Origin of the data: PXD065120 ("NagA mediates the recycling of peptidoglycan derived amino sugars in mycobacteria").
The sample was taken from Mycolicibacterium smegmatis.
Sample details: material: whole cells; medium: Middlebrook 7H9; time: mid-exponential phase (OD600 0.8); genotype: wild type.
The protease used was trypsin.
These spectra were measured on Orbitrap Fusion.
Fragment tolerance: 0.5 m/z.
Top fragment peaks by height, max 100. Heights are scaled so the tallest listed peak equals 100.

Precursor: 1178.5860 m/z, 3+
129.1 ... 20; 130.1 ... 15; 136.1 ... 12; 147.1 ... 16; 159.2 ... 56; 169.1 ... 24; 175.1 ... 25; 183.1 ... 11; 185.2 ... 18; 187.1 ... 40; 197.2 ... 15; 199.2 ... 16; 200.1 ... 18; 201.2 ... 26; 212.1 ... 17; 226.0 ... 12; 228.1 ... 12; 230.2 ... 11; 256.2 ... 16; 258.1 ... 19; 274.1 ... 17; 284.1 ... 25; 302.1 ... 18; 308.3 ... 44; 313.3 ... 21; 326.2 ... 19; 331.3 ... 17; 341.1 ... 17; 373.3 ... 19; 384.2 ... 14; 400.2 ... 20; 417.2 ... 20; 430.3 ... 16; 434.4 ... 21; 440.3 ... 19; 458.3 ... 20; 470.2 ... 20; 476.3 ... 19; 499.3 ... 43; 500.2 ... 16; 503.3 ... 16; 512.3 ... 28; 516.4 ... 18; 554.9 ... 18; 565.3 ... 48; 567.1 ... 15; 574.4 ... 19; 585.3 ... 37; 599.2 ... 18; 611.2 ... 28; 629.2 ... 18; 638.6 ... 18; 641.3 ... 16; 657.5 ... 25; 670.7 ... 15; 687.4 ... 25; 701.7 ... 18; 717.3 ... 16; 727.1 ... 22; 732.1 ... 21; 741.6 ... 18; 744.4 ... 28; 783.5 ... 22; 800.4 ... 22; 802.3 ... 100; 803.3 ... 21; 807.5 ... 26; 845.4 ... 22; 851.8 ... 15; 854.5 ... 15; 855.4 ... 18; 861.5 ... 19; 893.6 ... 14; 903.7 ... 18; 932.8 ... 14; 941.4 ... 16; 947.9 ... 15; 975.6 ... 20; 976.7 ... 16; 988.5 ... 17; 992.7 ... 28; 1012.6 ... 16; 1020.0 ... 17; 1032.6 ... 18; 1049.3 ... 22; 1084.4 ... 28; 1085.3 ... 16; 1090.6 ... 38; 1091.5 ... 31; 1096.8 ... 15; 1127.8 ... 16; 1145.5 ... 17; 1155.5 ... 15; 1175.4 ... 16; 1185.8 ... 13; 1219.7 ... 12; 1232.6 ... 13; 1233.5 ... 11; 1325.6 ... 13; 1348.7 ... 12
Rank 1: DAAPPLPADDTPADWDALVPGTGAQVFTGIAGDLAK (90%)
Chemical formula: C158H241N39O53; Calculated mass: 3532.7362 Da; Precursor mass error: -0.0 ppm; Intensity explained: 23%; Cleavages seen: 13 of 35; Source protein: CalR5 (MSMEI_4353, I7FQ28); Protein positions: 97-132; Organism: Mycolicibacterium smegmatis; Residues the ladder does not order: D1-A2, P4-L6, P7-A13, D14-V19, P20-A24, Q25-F27, G32-D33, L34-A35
Explained peaks: 129.1 (y1-H2O); 147.1 (y1); 159.2 (imm. W); 187.1 (b2); 200.1 (y2-H2O); 258.1 (b3); 331.3 (y3); 503.3 (y5); 565.3 (b6); 574.4 (y6); 687.4 (y7); 744.4 (y8); 802.3 (y17++); 845.4 (y9); 1219.7 (y12); 1232.6 (b13); 1233.5 (b13 isotope)